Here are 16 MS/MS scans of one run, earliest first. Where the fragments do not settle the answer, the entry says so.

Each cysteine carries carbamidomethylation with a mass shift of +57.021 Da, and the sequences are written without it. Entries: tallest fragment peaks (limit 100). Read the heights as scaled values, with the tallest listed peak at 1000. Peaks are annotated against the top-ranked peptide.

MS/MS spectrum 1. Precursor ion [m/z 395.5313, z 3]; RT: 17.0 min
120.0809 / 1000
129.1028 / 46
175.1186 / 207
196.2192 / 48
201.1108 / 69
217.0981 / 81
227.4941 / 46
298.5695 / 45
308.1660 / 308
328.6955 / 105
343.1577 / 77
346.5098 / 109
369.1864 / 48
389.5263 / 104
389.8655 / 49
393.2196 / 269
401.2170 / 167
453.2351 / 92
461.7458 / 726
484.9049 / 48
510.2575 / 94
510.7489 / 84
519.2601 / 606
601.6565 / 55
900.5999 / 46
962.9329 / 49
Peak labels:
175.1186: y1 +R
401.2170: y3 +PE
201.1108: y3++
328.6955: y5++ +RV
393.2196: y6++ +E
461.7458: y7++ +H
308.1660: y7+++
519.2601: y8++ +D
346.5098: y8+++
343.1577: b5++
453.2351: y7-NH3++
510.2575: y8-H2O++
510.7489: y8-NH3++
389.5263: precursor-H2O+++
120.0809: imm(F)
Proposed peptides: {"FDHERVPER": "secure"}
Cleavages seen: 7 of 8
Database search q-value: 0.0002

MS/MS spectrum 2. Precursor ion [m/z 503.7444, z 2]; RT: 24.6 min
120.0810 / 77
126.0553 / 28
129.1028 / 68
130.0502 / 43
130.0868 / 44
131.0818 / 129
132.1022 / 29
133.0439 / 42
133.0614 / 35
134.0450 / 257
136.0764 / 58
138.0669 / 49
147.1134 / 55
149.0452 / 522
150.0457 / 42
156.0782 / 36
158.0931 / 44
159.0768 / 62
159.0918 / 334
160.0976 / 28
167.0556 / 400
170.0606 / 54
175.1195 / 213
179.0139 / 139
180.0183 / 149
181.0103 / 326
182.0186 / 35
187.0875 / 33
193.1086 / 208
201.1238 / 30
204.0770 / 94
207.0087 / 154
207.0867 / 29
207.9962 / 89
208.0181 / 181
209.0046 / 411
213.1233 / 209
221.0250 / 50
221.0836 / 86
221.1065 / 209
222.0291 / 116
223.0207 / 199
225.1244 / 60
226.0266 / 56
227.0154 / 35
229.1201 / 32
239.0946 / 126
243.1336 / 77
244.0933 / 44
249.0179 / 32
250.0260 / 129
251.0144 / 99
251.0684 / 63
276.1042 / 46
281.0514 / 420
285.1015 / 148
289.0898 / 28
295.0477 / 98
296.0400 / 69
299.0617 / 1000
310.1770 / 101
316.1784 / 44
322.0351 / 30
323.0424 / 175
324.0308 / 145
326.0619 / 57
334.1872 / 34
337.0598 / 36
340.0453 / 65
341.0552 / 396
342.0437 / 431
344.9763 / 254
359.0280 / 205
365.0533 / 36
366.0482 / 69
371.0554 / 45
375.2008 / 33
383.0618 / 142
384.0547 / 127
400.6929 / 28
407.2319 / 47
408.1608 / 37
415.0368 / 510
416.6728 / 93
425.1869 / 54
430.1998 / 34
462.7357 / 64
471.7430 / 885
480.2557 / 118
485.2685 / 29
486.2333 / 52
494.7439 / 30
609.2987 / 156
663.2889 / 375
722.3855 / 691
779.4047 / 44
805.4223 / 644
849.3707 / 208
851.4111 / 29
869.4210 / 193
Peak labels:
175.1195: y1 +R
480.2557: y4 +SFA
609.2987: y5 +E
722.3855: y6 +L
869.4210: y7 +M[Oxidation]
285.1015: b2 +HM[Oxidation]
158.0931: y1-NH3
805.4223: y7-CH4SO
851.4111: y7-H2O
334.1872: b3-CH4SO
471.7430: precursor-CH4SO++
494.7439: precursor-H2O++
120.0810: imm(F)
Proposed peptides: {"HM[Oxidation]LESFAR": "probable"}
Cleavages seen: 5 of 7
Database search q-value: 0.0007

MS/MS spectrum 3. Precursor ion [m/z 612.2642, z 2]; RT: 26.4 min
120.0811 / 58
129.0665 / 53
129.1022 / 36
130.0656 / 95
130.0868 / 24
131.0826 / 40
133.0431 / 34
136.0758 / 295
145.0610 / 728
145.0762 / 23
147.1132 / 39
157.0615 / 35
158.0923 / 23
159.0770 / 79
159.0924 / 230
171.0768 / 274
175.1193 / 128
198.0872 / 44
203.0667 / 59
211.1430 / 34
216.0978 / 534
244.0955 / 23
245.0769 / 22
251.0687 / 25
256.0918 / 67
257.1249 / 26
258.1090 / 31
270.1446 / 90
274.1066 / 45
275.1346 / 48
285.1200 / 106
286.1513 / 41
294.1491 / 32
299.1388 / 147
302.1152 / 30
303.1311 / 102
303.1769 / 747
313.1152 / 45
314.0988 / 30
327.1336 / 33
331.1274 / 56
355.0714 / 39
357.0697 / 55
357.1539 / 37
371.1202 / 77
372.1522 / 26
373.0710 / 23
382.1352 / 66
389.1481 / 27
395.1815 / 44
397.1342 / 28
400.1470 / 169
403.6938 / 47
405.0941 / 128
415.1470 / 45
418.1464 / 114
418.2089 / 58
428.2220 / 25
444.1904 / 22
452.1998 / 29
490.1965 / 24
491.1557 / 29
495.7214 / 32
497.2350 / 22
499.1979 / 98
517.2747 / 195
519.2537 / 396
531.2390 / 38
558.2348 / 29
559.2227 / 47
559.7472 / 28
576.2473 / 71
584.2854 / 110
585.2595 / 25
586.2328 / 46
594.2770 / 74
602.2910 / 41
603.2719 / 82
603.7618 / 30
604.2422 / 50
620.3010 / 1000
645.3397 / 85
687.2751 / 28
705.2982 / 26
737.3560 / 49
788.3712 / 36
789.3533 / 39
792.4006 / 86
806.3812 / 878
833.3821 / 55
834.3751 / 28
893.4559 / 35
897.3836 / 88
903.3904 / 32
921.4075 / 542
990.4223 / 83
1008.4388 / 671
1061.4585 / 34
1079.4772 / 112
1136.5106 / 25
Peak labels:
175.1193: y1 +R
303.1769: y2 +Q
418.2089: y3 +D
519.2537: y4 +T
620.3010: y5 +T
806.3812: y6 +W
403.6938: y6++
921.4075: y7 +D
1008.4388: y8 +S
1079.4772: y9 +A
145.0610: b2 +SG
216.0978: b3 +A
303.1311: b4 +S
604.2422: b6 +DW
158.0923: y1-NH3
286.1513: y2-NH3
602.2910: y5-H2O
788.3712: y6-H2O
789.3533: y6-NH3
395.1815: y6-NH3++
903.3904: y7-H2O
452.1998: y7-H2O++
990.4223: y8-H2O
495.7214: y8-H2O++
1061.4585: y9-H2O
531.2390: y9-H2O++
559.7472: y10-H2O++
198.0872: b3-H2O
285.1200: b4-H2O
400.1470: b5-H2O
586.2328: b6-H2O
687.2751: b7-H2O
275.1346: a4
603.7618: precursor-NH3++
129.0665: int(GA)
131.0826: int(AS-CO)
159.0770: int(AS)
203.0667: int(SD)
244.0955: int(DQ)
302.1152: int(DW)
331.1274: int(GASD)
389.1481: int(SDW)
490.1965: int(SDWT)
159.0924: imm(W)
Proposed peptides: {"SGASDWTTDQR": "secure"}
Cleavages seen: 9 of 10
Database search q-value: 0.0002

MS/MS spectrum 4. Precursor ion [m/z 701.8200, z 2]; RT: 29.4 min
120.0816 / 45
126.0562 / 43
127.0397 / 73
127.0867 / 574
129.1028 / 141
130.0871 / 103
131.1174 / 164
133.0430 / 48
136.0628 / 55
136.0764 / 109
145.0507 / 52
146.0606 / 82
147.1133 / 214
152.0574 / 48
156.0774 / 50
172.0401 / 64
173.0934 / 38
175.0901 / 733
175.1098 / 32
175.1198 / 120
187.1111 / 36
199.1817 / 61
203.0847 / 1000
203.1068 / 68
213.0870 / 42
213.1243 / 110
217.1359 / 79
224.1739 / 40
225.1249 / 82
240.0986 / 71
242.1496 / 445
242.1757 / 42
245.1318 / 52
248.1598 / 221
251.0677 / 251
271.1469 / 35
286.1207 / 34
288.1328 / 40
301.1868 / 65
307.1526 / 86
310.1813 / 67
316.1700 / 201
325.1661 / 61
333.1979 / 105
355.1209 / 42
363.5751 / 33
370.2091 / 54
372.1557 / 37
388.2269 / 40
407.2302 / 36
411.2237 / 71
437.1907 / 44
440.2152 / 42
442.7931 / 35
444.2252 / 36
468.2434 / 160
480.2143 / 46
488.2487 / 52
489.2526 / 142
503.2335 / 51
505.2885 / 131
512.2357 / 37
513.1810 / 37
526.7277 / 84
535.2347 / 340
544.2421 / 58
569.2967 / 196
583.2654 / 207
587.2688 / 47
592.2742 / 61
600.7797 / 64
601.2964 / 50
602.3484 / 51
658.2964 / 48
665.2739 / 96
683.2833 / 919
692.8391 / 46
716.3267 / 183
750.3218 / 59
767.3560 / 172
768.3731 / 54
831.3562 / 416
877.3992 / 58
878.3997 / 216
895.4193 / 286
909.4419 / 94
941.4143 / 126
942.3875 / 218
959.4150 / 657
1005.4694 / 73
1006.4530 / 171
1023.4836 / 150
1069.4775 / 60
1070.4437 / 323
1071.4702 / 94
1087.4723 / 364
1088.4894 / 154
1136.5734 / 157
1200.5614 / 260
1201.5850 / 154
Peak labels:
147.1133: y1 +K
248.1598: y2 +T
411.2237: y3 +Y
468.2434: y4 +G
569.2967: y5 +T
716.3267: y6 +M[Oxidation]
831.3562: y7 +D
959.4150: y8 +Q
480.2143: y8++
1087.4723: y9 +Q
544.2421: y9++
1200.5614: y10 +L
600.7797: y10++
203.0847: b2 +AM
316.1700: b3 +L
444.2252: b4 +Q
129.1028: y1-H2O
130.0871: y1-NH3
767.3560: y7-CH4SO
895.4193: y8-CH4SO
941.4143: y8-H2O
942.3875: y8-NH3
1069.4775: y9-H2O
1070.4437: y9-NH3
535.2347: y9-H2O++
592.2742: y10-NH3++
175.0901: a2
217.1359: int(ML-CO)
242.1496: int(LQ)
245.1318: int(ML)
370.2091: int(LQQ)
136.0764: imm(Y)
Proposed peptides: {"AMLQQDM[Oxidation]TGYTK": "secure"}
Cleavages seen: 10 of 11
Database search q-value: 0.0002

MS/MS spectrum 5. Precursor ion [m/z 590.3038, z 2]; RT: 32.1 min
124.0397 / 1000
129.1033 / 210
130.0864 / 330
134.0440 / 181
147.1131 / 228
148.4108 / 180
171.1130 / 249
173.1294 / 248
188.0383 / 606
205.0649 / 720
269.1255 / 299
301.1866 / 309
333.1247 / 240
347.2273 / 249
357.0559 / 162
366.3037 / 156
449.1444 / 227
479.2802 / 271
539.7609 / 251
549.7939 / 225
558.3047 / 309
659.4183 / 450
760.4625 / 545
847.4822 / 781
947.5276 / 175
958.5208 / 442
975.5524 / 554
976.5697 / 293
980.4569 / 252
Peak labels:
147.1131: y1 +K
347.2273: y3 +SL
659.4183: y7
760.4625: y8 +T
847.4822: y9 +S
975.5524: y10 +Q
205.0649: b2 +GM[Oxidation]
333.1247: b3 +Q
129.1033: y1-H2O
130.0864: y1-NH3
958.5208: y10-NH3
479.2802: y10-H2O++
269.1255: b3-CH4SO
558.3047: precursor-CH4SO++
Proposed peptides: {"GM[Oxidation]QSTGAIASLK": "secure"}
Cleavages seen: 6 of 11
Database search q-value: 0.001

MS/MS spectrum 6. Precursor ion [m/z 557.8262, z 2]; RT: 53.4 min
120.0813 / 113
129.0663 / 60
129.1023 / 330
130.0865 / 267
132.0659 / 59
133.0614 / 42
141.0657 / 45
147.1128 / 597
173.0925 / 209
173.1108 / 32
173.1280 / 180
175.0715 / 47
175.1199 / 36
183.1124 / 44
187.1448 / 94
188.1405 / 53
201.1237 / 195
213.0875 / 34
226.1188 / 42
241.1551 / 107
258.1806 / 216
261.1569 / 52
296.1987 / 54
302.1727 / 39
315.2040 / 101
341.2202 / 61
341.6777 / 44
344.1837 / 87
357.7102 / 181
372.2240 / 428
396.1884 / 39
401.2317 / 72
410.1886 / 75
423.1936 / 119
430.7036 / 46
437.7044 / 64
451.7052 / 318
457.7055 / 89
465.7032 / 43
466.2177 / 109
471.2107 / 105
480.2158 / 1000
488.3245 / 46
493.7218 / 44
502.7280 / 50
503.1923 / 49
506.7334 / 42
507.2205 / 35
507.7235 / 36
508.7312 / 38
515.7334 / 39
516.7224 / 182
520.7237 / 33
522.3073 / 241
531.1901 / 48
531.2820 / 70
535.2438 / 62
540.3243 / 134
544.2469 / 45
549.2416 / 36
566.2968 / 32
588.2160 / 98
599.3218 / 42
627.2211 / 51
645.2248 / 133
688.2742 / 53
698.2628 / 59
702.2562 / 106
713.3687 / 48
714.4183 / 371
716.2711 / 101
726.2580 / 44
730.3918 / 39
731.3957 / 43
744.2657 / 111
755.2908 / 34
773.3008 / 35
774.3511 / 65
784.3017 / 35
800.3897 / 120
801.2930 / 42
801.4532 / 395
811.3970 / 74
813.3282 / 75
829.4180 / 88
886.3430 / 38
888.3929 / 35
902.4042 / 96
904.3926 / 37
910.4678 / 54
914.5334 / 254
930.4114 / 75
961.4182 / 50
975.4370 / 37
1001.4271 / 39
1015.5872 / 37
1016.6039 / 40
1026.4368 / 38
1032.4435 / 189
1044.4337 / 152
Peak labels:
175.1199: y1 +R
488.3245: y4 +LSI
714.4183: y6 +PE
357.7102: y6++
801.4532: y7 +S
401.2317: y7++
914.5334: y8 +I
1015.5872: y9 +T
201.1237: b2 +VT
183.1124: b2-H2O
296.1987: b3-H2O
173.1280: a2
Proposed peptides: {"VTISPELSIR": "secure"}
Cleavages seen: 6 of 9
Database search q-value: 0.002

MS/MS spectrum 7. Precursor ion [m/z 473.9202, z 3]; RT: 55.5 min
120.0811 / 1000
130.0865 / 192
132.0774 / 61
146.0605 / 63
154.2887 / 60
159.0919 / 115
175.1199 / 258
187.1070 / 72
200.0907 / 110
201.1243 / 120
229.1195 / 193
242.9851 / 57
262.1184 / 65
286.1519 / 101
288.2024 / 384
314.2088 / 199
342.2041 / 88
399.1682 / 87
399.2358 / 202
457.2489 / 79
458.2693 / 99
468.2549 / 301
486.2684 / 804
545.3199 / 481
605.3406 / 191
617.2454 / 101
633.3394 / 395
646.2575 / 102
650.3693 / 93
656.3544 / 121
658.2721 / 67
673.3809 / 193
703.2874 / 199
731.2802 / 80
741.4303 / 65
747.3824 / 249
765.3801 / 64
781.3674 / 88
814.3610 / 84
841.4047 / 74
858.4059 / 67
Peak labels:
175.1199: y1 +R
288.2024: y2 +L
545.3199: y4 +AW
673.3809: y5 +Q
286.1519: b2 +RE
399.2358: b3 +I
486.2684: b4 +S
633.3394: b5 +F
747.3824: b6 +N
656.3544: y5-NH3
858.4059: b7-NH3
605.3406: a5
201.1243: int(IS)
262.1184: int(FN)
120.0811: imm(F)
159.0919: imm(W)
Proposed peptides: {"REISFNQAWLR": "secure"}
Cleavages seen: 8 of 10
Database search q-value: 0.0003

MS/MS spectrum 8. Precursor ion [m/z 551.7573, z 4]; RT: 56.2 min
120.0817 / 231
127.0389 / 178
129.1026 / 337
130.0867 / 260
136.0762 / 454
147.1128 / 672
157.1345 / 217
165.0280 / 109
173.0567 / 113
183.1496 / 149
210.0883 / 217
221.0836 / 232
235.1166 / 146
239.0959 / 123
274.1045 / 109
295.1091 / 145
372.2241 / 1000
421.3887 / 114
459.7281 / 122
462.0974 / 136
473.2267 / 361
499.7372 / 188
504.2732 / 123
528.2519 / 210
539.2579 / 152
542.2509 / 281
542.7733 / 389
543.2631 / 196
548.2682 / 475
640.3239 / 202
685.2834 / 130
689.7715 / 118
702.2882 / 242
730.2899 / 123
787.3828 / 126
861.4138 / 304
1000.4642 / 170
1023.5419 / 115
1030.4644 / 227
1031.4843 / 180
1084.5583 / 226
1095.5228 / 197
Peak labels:
147.1128: y1 +K
861.4138: y7
499.7372: y8++ +H
1095.5228: y9 +P
548.2682: y9++
640.3239: y11++ +AL
787.3828: y13++ +MY
173.0567: b2 +DG
274.1045: b3 +T
129.1026: y1-H2O
130.0867: y1-NH3
539.2579: y9-H2O++
120.0817: imm(F)
136.0762: imm(Y)
Proposed peptides: {"DGTPLM[Oxidation]MYALPHHVESFDK": "favoured", "DGTPLMM[Oxidation]YALPHHVESFDK": "outside chance"}

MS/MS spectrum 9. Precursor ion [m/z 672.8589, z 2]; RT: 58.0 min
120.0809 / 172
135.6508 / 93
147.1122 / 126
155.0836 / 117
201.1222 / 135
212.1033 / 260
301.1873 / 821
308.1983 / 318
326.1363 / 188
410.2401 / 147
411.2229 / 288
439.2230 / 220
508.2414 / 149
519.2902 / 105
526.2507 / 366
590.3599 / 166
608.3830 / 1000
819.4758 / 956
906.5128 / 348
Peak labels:
147.1122: y1 +K
301.1873: y3 +PG
608.3830: y6 +PPL
819.4758: y8 +PN
410.2401: y8++
906.5128: y9 +S
326.1363: b3 +[Gln->pyro-Glu]-QVD
439.2230: b4 +L
526.2507: b5 +S
508.2414: b5-H2O
411.2229: a4
155.0836: int(PG)
201.1222: int(LS)
212.1033: int(PN)
308.1983: int(PPL)
Proposed peptides: {"[Gln->pyro-Glu]-QVDLSPNPPLPGK": "secure"}
Cleavages seen: 6 of 12
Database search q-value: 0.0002

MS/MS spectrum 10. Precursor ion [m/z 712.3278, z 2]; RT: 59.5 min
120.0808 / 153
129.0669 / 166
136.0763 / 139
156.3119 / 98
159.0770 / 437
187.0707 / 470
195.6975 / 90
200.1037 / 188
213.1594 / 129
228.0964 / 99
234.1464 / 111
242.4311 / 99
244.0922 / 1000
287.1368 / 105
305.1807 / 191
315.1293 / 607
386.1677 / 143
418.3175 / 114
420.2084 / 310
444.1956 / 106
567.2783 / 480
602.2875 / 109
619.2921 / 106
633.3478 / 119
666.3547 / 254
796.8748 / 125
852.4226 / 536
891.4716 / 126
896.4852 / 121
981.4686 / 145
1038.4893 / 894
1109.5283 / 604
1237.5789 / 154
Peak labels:
234.1464: y2 +SK
305.1807: y3 +A
420.2084: y4 +D
567.2783: y5 +F
666.3547: y6 +V
852.4226: y7 +W
981.4686: y8 +E
1038.4893: y9 +G
1109.5283: y10 +A
1237.5789: y12 +GA
619.2921: y12++
187.0707: b2 +DA
244.0922: b3 +G
315.1293: b4 +A
386.1677: b5 +A
159.0770: a2
287.1368: a4
129.0669: int(AG)
200.1037: int(AGA)
120.0808: imm(F)
Proposed peptides: {"DAGAAGEWVFDASK": "secure"}
Cleavages seen: 11 of 13
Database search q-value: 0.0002

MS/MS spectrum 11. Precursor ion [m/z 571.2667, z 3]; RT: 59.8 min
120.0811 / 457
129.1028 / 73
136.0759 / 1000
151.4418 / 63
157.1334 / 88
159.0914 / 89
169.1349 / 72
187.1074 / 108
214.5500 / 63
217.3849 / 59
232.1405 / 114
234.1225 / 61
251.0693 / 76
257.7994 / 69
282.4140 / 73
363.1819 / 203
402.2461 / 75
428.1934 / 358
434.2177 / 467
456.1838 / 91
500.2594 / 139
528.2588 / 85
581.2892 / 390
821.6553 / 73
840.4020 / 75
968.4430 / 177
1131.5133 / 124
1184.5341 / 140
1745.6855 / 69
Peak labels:
232.1405: y2 +GR
363.1819: y3 +M
434.2177: y4 +A
581.2892: y5 +F
1184.5341: y10
528.2588: b4
968.4430: b8
1131.5133: b9 +Y
428.1934: y7-H2O++
500.2594: a4
120.0811: imm(F)
136.0759: imm(Y)
Proposed peptides: {"YNLHPVDEYFAMGR": "probable"}
Cleavages seen: 6 of 13
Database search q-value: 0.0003

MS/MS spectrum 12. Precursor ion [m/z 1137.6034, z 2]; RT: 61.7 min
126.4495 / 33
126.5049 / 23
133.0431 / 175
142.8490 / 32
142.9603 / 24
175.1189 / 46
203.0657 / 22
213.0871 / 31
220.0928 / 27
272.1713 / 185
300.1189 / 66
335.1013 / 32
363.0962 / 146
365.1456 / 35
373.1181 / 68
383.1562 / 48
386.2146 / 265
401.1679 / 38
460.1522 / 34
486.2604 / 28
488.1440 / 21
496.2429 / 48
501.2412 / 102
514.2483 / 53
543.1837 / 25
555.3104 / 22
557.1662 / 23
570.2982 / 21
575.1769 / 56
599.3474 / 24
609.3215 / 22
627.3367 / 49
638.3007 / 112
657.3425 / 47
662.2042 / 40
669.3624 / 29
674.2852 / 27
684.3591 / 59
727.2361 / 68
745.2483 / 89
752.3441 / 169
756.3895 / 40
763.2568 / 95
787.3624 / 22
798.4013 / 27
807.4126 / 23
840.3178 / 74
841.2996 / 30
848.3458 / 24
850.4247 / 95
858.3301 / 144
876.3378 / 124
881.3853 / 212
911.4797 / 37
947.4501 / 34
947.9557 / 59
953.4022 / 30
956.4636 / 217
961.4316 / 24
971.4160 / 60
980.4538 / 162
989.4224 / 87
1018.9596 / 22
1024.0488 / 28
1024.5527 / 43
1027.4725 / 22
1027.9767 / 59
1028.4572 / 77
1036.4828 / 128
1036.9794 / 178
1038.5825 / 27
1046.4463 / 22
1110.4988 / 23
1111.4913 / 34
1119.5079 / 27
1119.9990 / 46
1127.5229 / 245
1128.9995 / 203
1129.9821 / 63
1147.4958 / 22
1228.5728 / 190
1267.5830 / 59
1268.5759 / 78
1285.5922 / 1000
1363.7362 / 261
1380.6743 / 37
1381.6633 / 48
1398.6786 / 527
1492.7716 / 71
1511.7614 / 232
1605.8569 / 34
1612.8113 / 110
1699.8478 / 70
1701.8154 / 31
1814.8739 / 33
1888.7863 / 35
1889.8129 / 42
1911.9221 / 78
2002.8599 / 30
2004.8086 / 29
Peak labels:
175.1189: y1 +R
272.1713: y2 +P
570.2982: y6
756.3895: y8 +VS
1363.7362: y14
1492.7716: y15 +E
1605.8569: y16 +L
1024.0488: y21++
669.3624: b7
911.4797: b9 +LE
1024.5527: y21++ 13C
Proposed peptides: {"INPSSGLLEPQTPLAVSPGSGPR": "probable"}
Cleavages seen: 8 of 22
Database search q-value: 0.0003
Probably co-isolated: SDCPDSTLLGTFVENHDNPR, charge 2, m/z 1137.51; its peaks: b2 203.0657, b3 363.0962, y3 386.2146, b4 460.1522, y4 501.2412, b5 575.1769, y5 638.3007, b6 662.2042, y6 752.3441, b7 763.2568, b8 876.3378, y7 881.3853, y8 980.4538, b9 989.4224, b10 1046.4463, y9 1127.5229, b11 1147.4958, y10 1228.5728, y11 1285.5922, y12 1398.6786, y13 1511.7614, y14 1612.8113, y15 1699.8478, y16 1814.8739, y17 1911.9221

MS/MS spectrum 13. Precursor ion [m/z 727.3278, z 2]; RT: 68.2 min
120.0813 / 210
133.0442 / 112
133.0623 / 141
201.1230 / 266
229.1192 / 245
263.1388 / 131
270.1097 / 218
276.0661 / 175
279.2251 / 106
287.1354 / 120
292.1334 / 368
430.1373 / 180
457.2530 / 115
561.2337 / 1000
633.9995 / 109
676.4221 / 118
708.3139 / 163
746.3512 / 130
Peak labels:
292.1334: y2 +CL
561.2337: y5 +PGD
708.3139: y6 +F
229.1192: b2 +EV
746.3512: b7
201.1230: a2
270.1097: int(PGD)
276.0661: int(DC)
430.1373: int(PGDC)
120.0813: imm(F)
133.0442: imm(C(cam))
Proposed peptides: {"EVLTSTDFPGDCL": "probable"}
Cleavages seen: 4 of 12
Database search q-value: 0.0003

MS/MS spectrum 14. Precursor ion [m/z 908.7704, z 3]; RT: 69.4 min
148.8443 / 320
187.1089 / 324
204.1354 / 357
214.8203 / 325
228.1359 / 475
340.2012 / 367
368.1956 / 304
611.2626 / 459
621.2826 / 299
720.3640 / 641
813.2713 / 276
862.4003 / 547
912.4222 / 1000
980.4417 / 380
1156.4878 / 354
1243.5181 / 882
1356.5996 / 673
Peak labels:
204.1354: y2 +GK
611.2626: y5 +YED
912.4222: y8 +PGF
1156.4878: y10 +DE
1243.5181: y11 +S
1356.5996: y12 +I
862.4003: y16++
228.1359: b2 +VQ
621.2826: b5 +YTE
720.3640: b6 +V
187.1089: y2-NH3
368.1956: int(PGNV)
Proposed peptides: {"VQYTEVPIAPGNVISDEPGFYEDGK": "probable"}
Cleavages seen: 10 of 24
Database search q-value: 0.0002

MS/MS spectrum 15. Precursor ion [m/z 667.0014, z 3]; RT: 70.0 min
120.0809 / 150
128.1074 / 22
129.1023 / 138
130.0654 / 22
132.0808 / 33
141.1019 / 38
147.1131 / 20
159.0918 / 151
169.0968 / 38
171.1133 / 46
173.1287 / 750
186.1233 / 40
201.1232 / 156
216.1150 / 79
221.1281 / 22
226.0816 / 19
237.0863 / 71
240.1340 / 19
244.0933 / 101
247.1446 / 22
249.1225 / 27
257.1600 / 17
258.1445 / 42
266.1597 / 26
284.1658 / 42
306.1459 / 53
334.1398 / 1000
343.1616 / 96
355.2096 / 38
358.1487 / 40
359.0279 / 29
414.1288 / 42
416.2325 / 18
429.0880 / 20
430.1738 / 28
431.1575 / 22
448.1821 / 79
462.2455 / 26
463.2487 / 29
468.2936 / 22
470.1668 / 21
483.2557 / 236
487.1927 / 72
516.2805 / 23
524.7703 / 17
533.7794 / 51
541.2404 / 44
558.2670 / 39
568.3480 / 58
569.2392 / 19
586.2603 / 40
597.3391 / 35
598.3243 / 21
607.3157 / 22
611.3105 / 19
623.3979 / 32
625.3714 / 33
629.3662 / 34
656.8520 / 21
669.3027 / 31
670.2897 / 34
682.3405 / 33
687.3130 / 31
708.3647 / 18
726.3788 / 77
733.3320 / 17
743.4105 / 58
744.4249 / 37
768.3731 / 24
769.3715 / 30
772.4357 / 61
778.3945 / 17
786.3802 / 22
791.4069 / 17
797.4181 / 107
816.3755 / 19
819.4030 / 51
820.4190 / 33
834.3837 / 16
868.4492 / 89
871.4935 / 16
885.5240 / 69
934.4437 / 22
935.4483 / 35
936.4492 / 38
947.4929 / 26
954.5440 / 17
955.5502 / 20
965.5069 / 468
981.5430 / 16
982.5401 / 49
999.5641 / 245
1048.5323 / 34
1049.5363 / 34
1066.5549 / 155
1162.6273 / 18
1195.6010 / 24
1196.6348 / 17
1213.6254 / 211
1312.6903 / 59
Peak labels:
147.1131: y1 +K
355.2096: y3 +AH
468.2936: y4 +L
597.3391: y5 +E
726.3788: y6 +E
797.4181: y7 +A
868.4492: y8 +A
965.5069: y9 +P
483.2557: y9++
1066.5549: y10 +T
533.7794: y10++
1213.6254: y11 +F
607.3157: y11++
1312.6903: y12 +V
656.8520: y12++
778.3945: y14++ +NE
201.1232: b2 +SI
258.1445: b3 +G
558.2670: b5 +WN
687.3130: b6 +E
786.3802: b7 +V
129.1023: y1-H2O
266.1597: y2-H2O
708.3647: y6-H2O
947.4929: y9-H2O
1048.5323: y10-H2O
1049.5363: y10-NH3
524.7703: y10-H2O++
1195.6010: y11-H2O
240.1340: b3-H2O
541.2404: b5-NH3
669.3027: b6-H2O
670.2897: b6-NH3
768.3731: b7-H2O
173.1287: a2
141.1019: int(PA-CO)
169.0968: int(PA)
171.1133: int(IG)
221.1281: int(FT-CO)
226.0816: int(NE-H2O)
244.0933: int(NE)
247.1446: int(VF)
249.1225: int(FT)
343.1616: int(NEV)
358.1487: int(GWN)
430.1738: int(WNE)
487.1927: int(GWNE)
120.0809: imm(F)
159.0918: imm(W)
Proposed peptides: {"SIGWNEVFTPAAEELAHK": "secure"}
Cleavages seen: 15 of 17
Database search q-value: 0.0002

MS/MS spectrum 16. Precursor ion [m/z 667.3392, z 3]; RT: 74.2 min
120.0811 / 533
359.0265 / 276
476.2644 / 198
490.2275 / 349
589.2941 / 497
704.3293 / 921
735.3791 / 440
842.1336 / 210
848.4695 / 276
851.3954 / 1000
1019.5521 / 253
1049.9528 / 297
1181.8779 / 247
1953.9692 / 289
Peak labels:
490.2275: y4
589.2941: y5 +V
704.3293: y6 +D
851.3954: y7 +F
735.3791: b7
848.4695: b8 +I
120.0811: imm(F)
Proposed peptides: {"VDIHNGVITSLFDVEADR": "probable"}
Cleavages seen: 6 of 17
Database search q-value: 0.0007

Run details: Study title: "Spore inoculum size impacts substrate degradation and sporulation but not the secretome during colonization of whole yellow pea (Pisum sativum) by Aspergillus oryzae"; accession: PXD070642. The study covers Lathyrus oleraceus and Aspergillus oryzae RIB40. The study asks how spore inoculum size affects solid-state fermentation of whole yellow pea by Aspergillus oryzae, grown for 7 days. Aqueous extracts of colonized peas from different inoculum sizes were compared by secretome proteomics, alongside enzyme assays, colonization, biomass loss and sporulation. The sample: material: aqueous extract of colonized pea; time: 7 days; medium: whole yellow pea (solid-state fermentation). Protein cleavage by trypsin. Analysis was carried out on Orbitrap Exploris 480.